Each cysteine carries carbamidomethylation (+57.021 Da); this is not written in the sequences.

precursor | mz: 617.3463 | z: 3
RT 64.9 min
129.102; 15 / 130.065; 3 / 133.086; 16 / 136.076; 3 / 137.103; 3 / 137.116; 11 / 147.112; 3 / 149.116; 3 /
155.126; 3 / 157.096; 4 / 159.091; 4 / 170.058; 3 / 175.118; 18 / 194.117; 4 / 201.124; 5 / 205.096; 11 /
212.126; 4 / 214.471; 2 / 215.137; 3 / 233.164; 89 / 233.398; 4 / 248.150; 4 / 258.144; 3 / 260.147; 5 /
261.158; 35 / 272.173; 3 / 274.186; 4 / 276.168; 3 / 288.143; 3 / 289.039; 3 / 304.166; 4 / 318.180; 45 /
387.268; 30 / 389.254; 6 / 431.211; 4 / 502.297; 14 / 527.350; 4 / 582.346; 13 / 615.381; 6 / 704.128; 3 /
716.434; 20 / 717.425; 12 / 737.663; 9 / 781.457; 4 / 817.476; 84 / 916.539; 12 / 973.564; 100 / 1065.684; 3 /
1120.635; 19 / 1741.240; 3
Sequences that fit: {"YNPNKIFGVTTLDIVR": "90%"}
Calculated mass: 1849.0098 Da
Mass error: +3.9 ppm
Source protein: Malate dehydrogenase, mitochondrial (MDH2, P40926)
Location: 161-176
Organism: Homo sapiens
Observed mass: 1849.017 Da
Residues the ladder does not order: Y1-I6
Peak assignments: 175.118 (y1); 274.186 (y2); 387.268 (y3); 502.297 (y4); 615.381 (y5); 716.434 (y6); 817.476 (y7); 916.539 (y8); 973.564 (y9); 1120.635 (y10); 129.102 (internal GV-CO); 157.096 (internal GV); 201.124 (internal VT); 205.096 (internal FG); 215.137 (internal TL); 233.164 (internal IF-CO); 258.144 (internal GVT); 261.158 (internal IF); 304.166 (internal FGV); 318.180 (internal IFG); 389.254 (internal KIF); 431.211 (internal TTLD); 136.076 (imm Y)

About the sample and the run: Sampled organism(s): Homo sapiens. Recorded for this sample: strain: HEK293; material: NOX4 co-immunoprecipitate from cell lysate; treatment: bait: anti-NOX4 antibody; mixed: NOX4 overexpressing versus control HEK293 cells; fraction: gel slice 05. Fragmentation was done with HCD.